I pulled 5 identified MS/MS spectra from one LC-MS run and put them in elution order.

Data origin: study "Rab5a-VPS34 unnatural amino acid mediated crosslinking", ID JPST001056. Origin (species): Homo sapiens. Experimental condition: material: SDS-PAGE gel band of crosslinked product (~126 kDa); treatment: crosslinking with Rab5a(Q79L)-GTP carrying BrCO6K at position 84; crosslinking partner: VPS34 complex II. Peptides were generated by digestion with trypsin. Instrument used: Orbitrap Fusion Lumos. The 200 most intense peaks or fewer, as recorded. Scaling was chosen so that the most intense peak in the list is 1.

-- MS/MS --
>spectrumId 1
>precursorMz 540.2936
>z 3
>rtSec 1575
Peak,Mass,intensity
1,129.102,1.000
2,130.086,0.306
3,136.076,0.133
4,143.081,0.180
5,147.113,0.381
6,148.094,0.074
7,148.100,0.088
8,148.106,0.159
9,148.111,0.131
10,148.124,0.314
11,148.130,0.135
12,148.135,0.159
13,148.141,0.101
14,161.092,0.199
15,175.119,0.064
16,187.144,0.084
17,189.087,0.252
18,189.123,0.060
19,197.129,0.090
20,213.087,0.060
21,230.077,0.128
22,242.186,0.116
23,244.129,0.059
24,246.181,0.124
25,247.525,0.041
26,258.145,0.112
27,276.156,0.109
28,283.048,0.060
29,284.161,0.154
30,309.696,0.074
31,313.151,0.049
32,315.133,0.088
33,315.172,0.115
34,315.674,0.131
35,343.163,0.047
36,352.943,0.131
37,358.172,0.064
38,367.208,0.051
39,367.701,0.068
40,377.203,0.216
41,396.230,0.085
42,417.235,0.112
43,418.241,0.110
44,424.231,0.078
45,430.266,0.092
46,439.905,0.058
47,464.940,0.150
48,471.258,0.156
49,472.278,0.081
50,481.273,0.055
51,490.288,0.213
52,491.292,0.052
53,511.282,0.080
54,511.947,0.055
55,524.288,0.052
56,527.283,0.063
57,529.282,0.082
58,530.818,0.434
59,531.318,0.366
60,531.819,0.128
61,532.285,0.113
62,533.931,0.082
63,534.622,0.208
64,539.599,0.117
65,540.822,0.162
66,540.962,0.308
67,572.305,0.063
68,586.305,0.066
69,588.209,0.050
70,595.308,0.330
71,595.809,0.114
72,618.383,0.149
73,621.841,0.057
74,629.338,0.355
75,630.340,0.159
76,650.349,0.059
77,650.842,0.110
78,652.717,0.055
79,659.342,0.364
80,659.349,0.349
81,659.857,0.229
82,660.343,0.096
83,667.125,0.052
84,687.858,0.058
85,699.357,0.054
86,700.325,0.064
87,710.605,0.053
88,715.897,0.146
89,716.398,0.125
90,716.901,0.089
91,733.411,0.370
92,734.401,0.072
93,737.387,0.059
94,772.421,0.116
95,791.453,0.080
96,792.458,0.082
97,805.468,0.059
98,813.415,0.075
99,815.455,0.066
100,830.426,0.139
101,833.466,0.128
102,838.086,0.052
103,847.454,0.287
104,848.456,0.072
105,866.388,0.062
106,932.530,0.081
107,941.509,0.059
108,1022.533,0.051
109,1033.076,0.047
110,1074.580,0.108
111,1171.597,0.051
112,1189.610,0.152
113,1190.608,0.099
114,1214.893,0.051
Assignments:
147.113: y1
276.156: y2
377.203: y3
490.288: y4
618.383: y5
309.696: y5++
733.411: y6
367.208: y6++
847.454: y7
424.231: y7++
1074.580: y9
1189.610: y10
595.308: y10++
659.349: y11++
439.905: y11+++
715.897: y12++
511.282: y13+++
189.087: b2
430.266: b4
659.342: b6
772.421: b7
621.841: b11++
129.102: y1-H2O
130.086: y1-NH3
258.145: y2-H2O
472.278: y4-H2O
830.426: y7-NH3
529.282: y9-NH3++
1171.597: y10-H2O
586.305: y10-H2O++
650.349: y11-H2O++
650.842: y11-NH3++
284.161: b3-H2O
527.283: b5-H2O
161.092: a2
534.622: prec-NH3+++
230.077: internal DN
242.186: internal IK
244.129: internal KD
343.163: internal DNI
358.172: internal KDN
471.258: internal IKDN
491.292: y4 M+1
595.809: y10++ M+1
659.857: y11++ M+1
660.343: b6 M+1
716.398: y12++ M+1
716.901: y12++ M+2
848.456: y7 M+1
1190.608: y10 M+1
Putative IDs:
1. STIKDNINDKLTEK, 99%
Mass error: +1.0 ppm
Matched intensity: 54%
Protein match: UV radiation resistance-associated gene protein (UVRAG, Q9P2Y5)
Location: 393-406
Protein's organism: Homo sapiens

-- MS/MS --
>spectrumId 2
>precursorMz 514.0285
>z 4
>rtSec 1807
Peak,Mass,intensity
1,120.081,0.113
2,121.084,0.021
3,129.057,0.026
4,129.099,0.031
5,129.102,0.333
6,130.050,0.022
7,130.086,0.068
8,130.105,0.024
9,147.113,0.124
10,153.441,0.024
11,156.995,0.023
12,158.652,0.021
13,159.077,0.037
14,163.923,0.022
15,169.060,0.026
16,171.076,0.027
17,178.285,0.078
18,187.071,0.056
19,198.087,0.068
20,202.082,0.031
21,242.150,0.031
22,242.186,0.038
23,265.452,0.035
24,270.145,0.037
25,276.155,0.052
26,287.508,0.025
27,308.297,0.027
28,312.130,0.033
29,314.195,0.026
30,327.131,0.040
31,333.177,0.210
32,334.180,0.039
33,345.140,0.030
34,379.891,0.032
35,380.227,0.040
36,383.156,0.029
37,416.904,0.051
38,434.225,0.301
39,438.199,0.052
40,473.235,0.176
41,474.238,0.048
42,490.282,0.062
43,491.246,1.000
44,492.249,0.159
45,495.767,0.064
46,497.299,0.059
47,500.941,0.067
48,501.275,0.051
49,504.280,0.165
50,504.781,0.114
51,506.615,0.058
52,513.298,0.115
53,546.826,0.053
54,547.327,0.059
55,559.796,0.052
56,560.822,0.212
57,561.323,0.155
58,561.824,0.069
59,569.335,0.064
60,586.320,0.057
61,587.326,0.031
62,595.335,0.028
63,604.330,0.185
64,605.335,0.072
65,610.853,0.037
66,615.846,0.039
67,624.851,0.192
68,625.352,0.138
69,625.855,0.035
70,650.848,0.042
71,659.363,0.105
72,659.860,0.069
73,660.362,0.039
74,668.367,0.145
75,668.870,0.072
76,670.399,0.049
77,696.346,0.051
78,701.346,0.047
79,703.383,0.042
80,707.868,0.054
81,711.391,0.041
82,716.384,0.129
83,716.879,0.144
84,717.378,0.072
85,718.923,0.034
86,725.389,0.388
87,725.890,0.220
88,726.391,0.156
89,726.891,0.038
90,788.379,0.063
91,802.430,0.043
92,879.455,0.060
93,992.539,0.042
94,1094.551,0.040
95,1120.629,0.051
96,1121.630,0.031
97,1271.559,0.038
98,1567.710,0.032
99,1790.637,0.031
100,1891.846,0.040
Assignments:
147.113: y1
276.155: y2
333.177: y3
434.225: y4
491.246: y5
604.330: y6
242.186: b2
504.280: b8++
1120.629: b9
560.822: b9++
624.851: b10++
416.904: b10+++
668.367: b11++
725.389: b12++
129.102: y1-H2O
130.086: y1-NH3
473.235: y5-H2O
586.320: y6-H2O
701.346: y7-NH3
788.379: y8-NH3
495.767: b8-NH3++
615.846: b10-H2O++
659.363: b11-H2O++
716.384: b12-H2O++
716.879: b12-NH3++
159.077: internal GT
169.060: internal GE-H2O
187.071: internal GE
202.082: internal SN
242.150: internal LQ
345.140: internal GTGE
130.105: y1-H2O M+1
334.180: y3 M+1
474.238: y5-H2O M+1
492.249: y5 M+1
504.781: b8++ M+1
561.323: b9++ M+1
561.824: b9++ M+2
587.326: y6-H2O M+1
605.335: y6 M+1
625.352: b10++ M+1
625.855: b10++ M+2
659.860: b11-H2O++ M+1
660.362: b11-H2O++ M+2
668.870: b11++ M+1
717.378: b12-NH3++ M+1
725.890: b12++ M+1
726.391: b12++ M+2
726.891: b12++ M+3
1121.630: b9 M+1
Putative IDs:
1. KLEEKEHLLQSNIGTGEK, 99%
Mass error: -0.1 ppm
Matched intensity: 74%
Protein match: E3 ubiquitin-protein ligase BRE1A (RNF20, Q5VTR2)
Location: 804-821
Protein's organism: Homo sapiens

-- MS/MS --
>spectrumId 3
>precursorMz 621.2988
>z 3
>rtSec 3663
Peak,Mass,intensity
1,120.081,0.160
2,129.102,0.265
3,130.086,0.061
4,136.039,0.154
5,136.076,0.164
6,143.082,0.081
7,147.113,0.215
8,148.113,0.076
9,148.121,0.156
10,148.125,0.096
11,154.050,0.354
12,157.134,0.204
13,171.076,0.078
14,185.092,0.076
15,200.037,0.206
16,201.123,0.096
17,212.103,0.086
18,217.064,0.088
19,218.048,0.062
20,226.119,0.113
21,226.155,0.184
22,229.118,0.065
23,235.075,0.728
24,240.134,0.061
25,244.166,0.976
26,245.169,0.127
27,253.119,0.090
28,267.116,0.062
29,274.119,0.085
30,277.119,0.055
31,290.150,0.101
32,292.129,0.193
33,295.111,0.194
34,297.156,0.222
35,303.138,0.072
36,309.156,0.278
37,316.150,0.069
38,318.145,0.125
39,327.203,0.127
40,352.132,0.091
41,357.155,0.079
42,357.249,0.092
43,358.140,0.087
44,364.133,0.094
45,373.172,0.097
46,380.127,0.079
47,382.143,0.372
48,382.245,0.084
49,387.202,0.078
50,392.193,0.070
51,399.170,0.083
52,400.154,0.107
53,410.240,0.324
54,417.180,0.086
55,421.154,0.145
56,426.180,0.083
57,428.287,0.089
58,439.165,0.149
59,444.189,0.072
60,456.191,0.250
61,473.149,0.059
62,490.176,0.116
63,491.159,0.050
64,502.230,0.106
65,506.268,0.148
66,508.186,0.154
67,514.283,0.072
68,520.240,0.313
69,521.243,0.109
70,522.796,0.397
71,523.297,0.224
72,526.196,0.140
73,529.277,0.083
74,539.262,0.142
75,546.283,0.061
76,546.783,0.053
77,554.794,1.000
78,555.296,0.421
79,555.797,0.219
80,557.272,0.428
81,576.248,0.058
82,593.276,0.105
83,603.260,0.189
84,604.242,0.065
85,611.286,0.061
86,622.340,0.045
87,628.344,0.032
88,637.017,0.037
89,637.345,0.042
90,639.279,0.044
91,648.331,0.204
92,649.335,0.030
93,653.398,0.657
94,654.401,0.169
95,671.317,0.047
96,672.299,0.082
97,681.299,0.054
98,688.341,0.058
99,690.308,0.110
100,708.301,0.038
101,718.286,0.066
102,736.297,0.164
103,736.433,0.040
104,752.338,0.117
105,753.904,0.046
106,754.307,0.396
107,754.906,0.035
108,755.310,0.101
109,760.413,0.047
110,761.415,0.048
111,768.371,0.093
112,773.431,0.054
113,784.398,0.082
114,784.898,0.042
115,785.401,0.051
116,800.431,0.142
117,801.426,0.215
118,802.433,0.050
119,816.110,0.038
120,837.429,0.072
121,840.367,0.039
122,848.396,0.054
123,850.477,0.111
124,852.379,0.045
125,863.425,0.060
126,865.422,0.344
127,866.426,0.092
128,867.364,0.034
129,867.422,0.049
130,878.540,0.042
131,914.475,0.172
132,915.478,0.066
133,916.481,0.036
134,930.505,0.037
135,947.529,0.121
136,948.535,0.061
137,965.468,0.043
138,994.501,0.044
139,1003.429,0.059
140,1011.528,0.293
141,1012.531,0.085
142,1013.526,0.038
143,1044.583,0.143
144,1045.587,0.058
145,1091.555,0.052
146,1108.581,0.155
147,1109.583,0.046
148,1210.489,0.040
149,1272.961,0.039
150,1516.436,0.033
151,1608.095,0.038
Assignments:
147.113: y1
244.166: y2
357.249: y3
428.287: y4
653.398: y6
327.203: y6++
800.431: y7
914.475: y8
1011.528: y9
506.268: y9++
1108.581: y10
554.794: y10++
235.075: b2
382.143: b3
439.165: b4
526.196: b5
639.279: b6
754.307: b7
129.102: y1-H2O
130.086: y1-NH3
226.155: y2-H2O
736.433: y7-CH4SO
850.477: y8-CH4SO
947.529: y9-CH4SO
994.501: y9-NH3
1044.583: y10-CH4SO
1091.555: y10-NH3
522.796: y10-CH4SO++
546.283: y10-NH3++
171.076: b2-CH4SO
217.064: b2-H2O
318.145: b3-CH4SO
364.133: b3-H2O
421.154: b4-H2O
508.186: b5-H2O
690.308: b7-CH4SO
736.297: b7-H2O
611.286: a6
201.123: internal SL
212.103: internal PN
226.119: internal PQ
229.118: internal LD
267.116: internal M(ox)F-CO
274.119: internal FGS-H2O
292.129: internal FGS
295.111: internal M(ox)F
297.156: internal PQA
309.156: internal PPN
316.150: internal SLD
352.132: internal M(ox)FG
373.172: internal GSLD
410.240: internal PQAL
444.189: internal M(ox)PQA
456.191: internal PPNM(ox)
681.299: internal PPNM(ox)PQ
120.081: imm. F
245.169: y2 M+1
523.297: y10-CH4SO++ M+1
546.783: y10-NH3++ M+1
555.296: y10++ M+1
555.797: y10++ M+2
654.401: y6 M+1
755.310: b7 M+1
915.478: y8 M+1
916.481: y8 M+2
948.535: y9-CH4SO M+1
1012.531: y9 M+1
1013.526: y9 M+2
1045.587: y10-CH4SO M+1
1109.583: y10 M+1
Putative IDs:
1. SM(ox)FGSLDPPNM(ox)PQALPK, 99%
Mass error: -0.2 ppm
Matched intensity: 63%
Protein match: Phosphoinositide 3-kinase regulatory subunit 4 (PIK3R4, Q99570)
Location: 861-877
Protein's organism: Homo sapiens

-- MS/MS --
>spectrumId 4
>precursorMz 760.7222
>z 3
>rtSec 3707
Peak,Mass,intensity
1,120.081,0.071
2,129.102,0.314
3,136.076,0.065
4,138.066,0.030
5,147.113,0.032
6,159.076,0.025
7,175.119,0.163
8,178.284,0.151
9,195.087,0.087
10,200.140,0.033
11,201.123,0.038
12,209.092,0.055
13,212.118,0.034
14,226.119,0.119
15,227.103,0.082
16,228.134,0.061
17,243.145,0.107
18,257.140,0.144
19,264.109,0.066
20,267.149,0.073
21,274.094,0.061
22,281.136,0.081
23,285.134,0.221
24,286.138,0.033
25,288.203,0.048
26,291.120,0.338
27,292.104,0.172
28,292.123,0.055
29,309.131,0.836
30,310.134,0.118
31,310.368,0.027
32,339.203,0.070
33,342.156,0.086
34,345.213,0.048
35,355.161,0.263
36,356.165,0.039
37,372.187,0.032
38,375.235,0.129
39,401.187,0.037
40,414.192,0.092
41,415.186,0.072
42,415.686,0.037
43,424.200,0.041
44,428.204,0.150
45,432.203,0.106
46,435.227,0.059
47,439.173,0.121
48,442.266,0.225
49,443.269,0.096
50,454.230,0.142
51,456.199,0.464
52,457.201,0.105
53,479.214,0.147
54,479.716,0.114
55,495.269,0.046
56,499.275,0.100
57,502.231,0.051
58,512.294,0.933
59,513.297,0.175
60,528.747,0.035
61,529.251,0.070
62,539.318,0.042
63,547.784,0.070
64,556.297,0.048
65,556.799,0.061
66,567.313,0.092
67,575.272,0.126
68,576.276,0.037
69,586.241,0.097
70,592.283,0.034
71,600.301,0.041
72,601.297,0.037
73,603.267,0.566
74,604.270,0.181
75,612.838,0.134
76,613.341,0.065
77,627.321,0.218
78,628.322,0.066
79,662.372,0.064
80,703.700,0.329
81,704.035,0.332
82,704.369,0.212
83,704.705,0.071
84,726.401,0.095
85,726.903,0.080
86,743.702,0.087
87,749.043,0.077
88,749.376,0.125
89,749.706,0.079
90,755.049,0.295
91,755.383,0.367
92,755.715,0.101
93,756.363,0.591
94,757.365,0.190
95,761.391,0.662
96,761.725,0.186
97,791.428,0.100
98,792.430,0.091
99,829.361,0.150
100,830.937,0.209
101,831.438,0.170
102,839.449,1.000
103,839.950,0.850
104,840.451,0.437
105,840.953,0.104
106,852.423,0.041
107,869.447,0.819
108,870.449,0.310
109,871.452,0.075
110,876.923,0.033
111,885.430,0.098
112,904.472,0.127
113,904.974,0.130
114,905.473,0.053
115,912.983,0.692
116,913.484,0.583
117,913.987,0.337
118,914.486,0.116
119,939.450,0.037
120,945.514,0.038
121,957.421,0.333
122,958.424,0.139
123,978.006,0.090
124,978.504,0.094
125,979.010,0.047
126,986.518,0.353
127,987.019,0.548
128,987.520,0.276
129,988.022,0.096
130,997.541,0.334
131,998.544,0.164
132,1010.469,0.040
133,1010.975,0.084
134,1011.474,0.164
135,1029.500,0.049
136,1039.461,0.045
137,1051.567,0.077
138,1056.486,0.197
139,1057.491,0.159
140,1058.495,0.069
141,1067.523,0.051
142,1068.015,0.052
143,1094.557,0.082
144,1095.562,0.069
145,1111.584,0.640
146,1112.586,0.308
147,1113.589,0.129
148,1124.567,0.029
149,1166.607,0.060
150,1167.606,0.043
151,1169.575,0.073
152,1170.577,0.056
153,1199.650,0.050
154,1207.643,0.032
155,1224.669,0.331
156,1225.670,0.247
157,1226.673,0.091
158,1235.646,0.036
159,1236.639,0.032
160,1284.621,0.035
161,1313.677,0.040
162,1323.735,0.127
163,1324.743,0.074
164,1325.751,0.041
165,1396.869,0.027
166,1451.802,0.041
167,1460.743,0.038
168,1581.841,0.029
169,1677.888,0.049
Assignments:
175.119: y1
288.203: y2
375.235: y3
512.294: y4
627.321: y5
756.363: y6
869.447: y7
435.227: y7++
997.541: y8
499.275: y8++
1111.584: y9
556.297: y9++
1224.669: y10
612.838: y10++
1323.735: y11
662.372: y11++
1451.802: y12
726.401: y12++
1677.888: y14
839.449: y14++
912.983: y15++
986.518: y16++
703.700: y17+++
309.131: b3
456.199: b4
603.267: b5
829.361: b7
415.186: b7++
957.421: b8
479.214: b8++
1056.486: b9
528.747: b9++
1169.575: b10
495.269: y4-NH3
852.423: y7-NH3
1094.557: y9-NH3
547.784: y9-NH3++
1207.643: y10-NH3
830.937: y14-NH3++
904.472: y15-NH3++
978.006: y16-NH3++
291.120: b3-H2O
292.104: b3-NH3
439.173: b4-NH3
586.241: b5-NH3
1039.461: b9-NH3
281.136: a3
428.204: a4
575.272: a5
755.049: prec-NH3+++
195.087: internal GH
200.140: internal QV-CO
201.123: internal SI
209.092: internal PE-H2O
227.103: internal PE
228.134: internal QV
243.145: internal NK
257.140: internal HF-CO
285.134: internal HF
342.156: internal GHF
355.161: internal PEQ
432.203: internal HFF
454.230: internal PEQV
502.231: internal FPEQ
567.313: internal PEQVL
120.081: imm. F
286.138: internal HF M+1
292.123: b3-H2O M+1
310.134: b3 M+1
356.165: internal PEQ M+1
415.686: b7++ M+1
457.201: b4 M+1
479.716: b8++ M+1
513.297: y4 M+1
556.799: y9++ M+1
576.276: a5 M+1
604.270: b5 M+1
613.341: y10++ M+1
628.322: y5 M+1
704.035: y17+++ M+1
704.369: y17+++ M+2
704.705: y17+++ M+3
726.903: y12++ M+1
755.383: prec-NH3+++ M+1
755.715: prec-NH3+++ M+2
757.365: y6 M+1
831.438: y14-NH3++ M+1
839.950: y14++ M+1
840.451: y14++ M+2
840.953: y14++ M+3
870.449: y7 M+1
871.452: y7 M+2
904.974: y15-NH3++ M+1
905.473: y15-NH3++ M+2
913.484: y15++ M+1
913.987: y15++ M+2
914.486: y15++ M+3
958.424: b8 M+1
978.504: y16-NH3++ M+1
979.010: y16-NH3++ M+2
987.019: y16++ M+1
987.520: y16++ M+2
988.022: y16++ M+3
998.544: y8 M+1
1057.491: b9 M+1
1058.495: b9 M+2
1095.562: y9-NH3 M+1
1112.586: y9 M+1
1113.589: y9 M+2
1170.577: b10 M+1
1225.670: y10 M+1
1226.673: y10 M+2
1324.743: y11 M+1
1325.751: y11 M+2
Putative IDs:
1. NGHFFPEQVLNKIEDHSIR, 99%
Mass error: +0.0 ppm
Matched intensity: 83%
Protein match: Phosphoinositide 3-kinase regulatory subunit 4 (PIK3R4, Q99570)
Location: 269-287
Protein's organism: Homo sapiens

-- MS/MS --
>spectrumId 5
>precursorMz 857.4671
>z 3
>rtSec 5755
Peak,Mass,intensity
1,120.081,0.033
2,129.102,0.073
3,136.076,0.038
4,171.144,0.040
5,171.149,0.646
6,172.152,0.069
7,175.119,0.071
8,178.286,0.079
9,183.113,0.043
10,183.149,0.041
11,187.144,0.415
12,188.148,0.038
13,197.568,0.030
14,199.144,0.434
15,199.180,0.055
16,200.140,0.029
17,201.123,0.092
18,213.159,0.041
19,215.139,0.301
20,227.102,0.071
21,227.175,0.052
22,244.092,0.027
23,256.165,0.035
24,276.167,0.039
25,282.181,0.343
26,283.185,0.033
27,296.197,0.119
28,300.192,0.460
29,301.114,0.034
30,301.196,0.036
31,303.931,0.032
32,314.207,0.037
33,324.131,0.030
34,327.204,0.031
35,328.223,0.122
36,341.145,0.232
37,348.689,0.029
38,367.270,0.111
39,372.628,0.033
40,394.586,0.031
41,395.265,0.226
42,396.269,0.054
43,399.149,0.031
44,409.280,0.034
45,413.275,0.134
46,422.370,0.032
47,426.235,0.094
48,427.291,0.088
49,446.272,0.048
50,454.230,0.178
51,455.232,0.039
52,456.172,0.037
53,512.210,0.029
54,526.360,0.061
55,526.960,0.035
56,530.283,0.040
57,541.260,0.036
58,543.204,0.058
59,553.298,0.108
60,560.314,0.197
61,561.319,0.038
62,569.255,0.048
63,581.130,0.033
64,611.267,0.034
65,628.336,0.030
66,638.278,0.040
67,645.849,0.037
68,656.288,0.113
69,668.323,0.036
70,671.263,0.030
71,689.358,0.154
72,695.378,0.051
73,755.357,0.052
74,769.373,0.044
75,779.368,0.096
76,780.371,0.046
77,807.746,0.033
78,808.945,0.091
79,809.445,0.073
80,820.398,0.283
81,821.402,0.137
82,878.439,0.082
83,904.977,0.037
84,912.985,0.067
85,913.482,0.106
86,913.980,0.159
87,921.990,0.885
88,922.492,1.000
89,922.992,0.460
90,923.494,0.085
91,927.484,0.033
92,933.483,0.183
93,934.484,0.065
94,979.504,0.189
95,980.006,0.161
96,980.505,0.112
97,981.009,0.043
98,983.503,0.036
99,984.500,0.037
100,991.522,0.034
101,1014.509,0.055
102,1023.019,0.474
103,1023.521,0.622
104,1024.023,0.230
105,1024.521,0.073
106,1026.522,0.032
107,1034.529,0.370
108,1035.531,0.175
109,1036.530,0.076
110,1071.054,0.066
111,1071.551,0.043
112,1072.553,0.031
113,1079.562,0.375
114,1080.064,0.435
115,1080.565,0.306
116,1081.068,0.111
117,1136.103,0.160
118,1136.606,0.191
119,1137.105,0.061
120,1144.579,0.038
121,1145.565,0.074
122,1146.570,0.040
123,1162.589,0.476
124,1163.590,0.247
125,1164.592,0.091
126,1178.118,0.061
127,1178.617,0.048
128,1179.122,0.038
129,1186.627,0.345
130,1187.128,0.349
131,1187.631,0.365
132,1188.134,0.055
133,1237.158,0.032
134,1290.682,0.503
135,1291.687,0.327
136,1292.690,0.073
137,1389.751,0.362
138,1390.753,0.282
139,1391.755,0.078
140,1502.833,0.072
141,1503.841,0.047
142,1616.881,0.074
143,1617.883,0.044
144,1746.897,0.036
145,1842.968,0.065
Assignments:
175.119: y1
276.167: y2
446.272: y4
560.314: y5
689.358: y6
820.398: y7
933.483: y8
1034.529: y9
1162.589: y10
1290.682: y11
645.849: y11++
1389.751: y12
695.378: y12++
1502.833: y13
1616.881: y14
808.945: y14++
1842.968: y16
921.990: y16++
979.504: y17++
1023.019: y18++
1079.562: y19++
1136.103: y20++
1186.627: y21++
199.144: b2
300.192: b3
413.275: b4
526.360: b5
1144.579: y10-H2O
1145.565: y10-NH3
912.985: y16-H2O++
913.482: y16-NH3++
1014.509: y18-NH3++
1071.054: y19-NH3++
1178.118: y21-NH3++
282.181: b3-H2O
395.265: b4-H2O
171.149: a2
183.113: internal VT-H2O
187.144: internal TL-CO
199.180: internal LL-CO
201.123: internal VT
213.159: internal IV
215.139: internal TL
227.102: internal PE
227.175: internal LL
244.092: internal EN
296.197: internal VTL-H2O
301.114: internal ENG
314.207: internal VTL
327.204: internal NIV
328.223: internal TLL
341.145: internal PEN
427.291: internal VTLL
454.230: internal PENI
456.172: internal DPEN
553.298: internal PENIV
172.152: a2 M+1
188.148: internal TL-CO M+1
283.185: b3-H2O M+1
301.196: b3 M+1
396.269: b4-H2O M+1
455.232: internal PENI M+1
561.319: y5 M+1
809.445: y14++ M+1
821.402: y7 M+1
913.980: y16-NH3++ M+1
922.492: y16++ M+1
922.992: y16++ M+2
923.494: y16++ M+3
934.484: y8 M+1
980.006: y17++ M+1
980.505: y17++ M+2
981.009: y17++ M+3
1023.521: y18++ M+1
1024.023: y18++ M+2
1024.521: y18++ M+3
1035.531: y9 M+1
1036.530: y9 M+2
1071.551: y19-NH3++ M+1
1080.064: y19++ M+1
1080.565: y19++ M+2
1081.068: y19++ M+3
1136.606: y20++ M+1
1137.105: y20++ M+2
1146.570: y10-NH3 M+1
1163.590: y10 M+1
1164.592: y10 M+2
1178.617: y21-NH3++ M+1
1179.122: y21-NH3++ M+2
1187.128: y21++ M+1
1187.631: y21++ M+2
1188.134: y21++ M+3
1291.687: y11 M+1
1292.690: y11 M+2
1390.753: y12 M+1
1391.755: y12 M+2
1503.841: y13 M+1
1617.883: y14 M+1
Putative IDs:
1. VVTLLSDPENIVKQTLMENGITR, 99%
Mass error: +0.4 ppm
Matched intensity: 89%
Protein match: Phosphoinositide 3-kinase regulatory subunit 4 (PIK3R4, Q99570)
Location: 541-563
Protein's organism: Homo sapiens